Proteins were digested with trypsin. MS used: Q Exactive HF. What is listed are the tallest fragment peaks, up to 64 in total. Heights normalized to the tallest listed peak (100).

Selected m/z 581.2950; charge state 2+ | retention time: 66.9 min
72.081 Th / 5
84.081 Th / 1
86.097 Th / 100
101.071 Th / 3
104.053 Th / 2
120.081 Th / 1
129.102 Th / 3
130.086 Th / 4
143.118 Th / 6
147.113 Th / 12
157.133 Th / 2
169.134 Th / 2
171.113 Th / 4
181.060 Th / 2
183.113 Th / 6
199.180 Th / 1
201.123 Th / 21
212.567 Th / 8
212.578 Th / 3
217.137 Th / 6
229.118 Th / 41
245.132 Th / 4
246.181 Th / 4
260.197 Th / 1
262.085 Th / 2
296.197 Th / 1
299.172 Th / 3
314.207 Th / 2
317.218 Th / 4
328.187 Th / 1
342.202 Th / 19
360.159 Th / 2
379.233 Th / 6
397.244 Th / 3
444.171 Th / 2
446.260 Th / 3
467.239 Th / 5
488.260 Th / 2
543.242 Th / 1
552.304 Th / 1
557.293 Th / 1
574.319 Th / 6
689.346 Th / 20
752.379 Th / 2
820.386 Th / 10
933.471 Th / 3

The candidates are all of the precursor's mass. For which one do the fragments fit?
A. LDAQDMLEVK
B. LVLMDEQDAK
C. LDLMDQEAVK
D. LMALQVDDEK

C: LDLMDQEAVK. Matched b and y ions stand at 6 for A, 1 for B, 11 for C and 2 for D.

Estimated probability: 99%
Assignments:
147.113 y1
246.181 y2
317.218 y3
446.260 y4
574.319 y5
689.346 y6
820.386 y7
933.471 y8
467.239 y8++
229.118 b2
342.202 b3
129.102 y1-H2O
130.086 y1-NH3
557.293 y5-NH3
201.123 a2
314.207 a3
143.118 internal-AV-CO
171.113 internal-AV
217.137 internal-LM-CO
245.132 internal-LM
360.159 internal-DLM
444.171 internal-DQEA
72.081 immonium V
84.081 immonium K-NH3
86.097 immonium L/I
101.071 immonium Q
104.053 immonium M